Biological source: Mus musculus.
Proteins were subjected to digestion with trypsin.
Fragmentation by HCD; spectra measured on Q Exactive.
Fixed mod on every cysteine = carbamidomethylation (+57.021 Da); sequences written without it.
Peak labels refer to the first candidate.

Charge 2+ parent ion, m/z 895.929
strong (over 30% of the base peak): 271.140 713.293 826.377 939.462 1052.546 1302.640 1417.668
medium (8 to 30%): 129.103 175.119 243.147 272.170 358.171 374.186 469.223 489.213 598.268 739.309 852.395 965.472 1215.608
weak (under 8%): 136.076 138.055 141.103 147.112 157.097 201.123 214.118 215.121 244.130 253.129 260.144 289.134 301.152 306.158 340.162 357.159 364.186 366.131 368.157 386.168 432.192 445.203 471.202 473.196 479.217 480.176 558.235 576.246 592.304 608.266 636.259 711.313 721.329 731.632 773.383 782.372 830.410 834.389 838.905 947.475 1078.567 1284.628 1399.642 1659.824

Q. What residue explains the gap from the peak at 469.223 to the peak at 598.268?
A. They sit 129.045 apart, and that matches glutamate (E) (residue mass 129.043).

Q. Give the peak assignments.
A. 175.12 -> y1 | 306.16 -> y2 | 469.22 -> y3 | 598.27 -> y4 | 713.29 -> y5 | 826.38 -> y6 | 939.46 -> y7 | 1052.55 -> y8 | 1215.61 -> y9 | 1302.64 -> y10 | 1417.67 -> y11 | 830.41 -> y12^2+ | 374.19 -> b2 | 489.21 -> b3 | 576.25 -> b4 | 739.31 -> b5 | 852.40 -> b6 | 965.47 -> b7 | 1078.57 -> b8 | 289.13 -> y2-NH3 | 1284.63 -> y10-H2O | 357.16 -> b2-NH3 | 471.20 -> b3-H2O | 558.24 -> b4-H2O | 834.39 -> b6-H2O | 947.48 -> b7-H2O | 711.31 -> a5 | 358.17 -> internal K[GG]D | 364.19 -> internal SYL | 366.13 -> internal DSY | 445.20 -> internal K[GG]DS | 479.22 -> internal DSYL | 608.27 -> internal K[GG]DSY | 136.08 -> imm. Y

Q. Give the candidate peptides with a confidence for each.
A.
#1 MK[GG]DSYLILDEYMR (almost certain, 99%)

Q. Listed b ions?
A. b2, b3, b4, b5, b6, b7 and b8.